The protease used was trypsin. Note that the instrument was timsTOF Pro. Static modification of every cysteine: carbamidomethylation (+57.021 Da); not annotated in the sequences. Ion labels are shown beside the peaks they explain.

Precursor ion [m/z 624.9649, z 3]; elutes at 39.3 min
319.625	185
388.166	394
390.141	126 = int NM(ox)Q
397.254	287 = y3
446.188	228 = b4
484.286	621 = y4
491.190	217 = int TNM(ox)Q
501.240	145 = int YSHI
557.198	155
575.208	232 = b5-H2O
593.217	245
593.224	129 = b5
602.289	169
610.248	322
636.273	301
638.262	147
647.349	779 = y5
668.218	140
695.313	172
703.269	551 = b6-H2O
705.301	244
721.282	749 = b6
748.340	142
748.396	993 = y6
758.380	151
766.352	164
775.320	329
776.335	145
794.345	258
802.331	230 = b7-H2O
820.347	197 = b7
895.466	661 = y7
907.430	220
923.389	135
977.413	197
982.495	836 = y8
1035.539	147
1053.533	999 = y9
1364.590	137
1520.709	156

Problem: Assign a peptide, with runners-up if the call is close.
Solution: TETNM(ox)QVASFTYSHIK
Match confidence: confident, 99%

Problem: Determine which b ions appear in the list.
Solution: b4, b5, b6 and b7.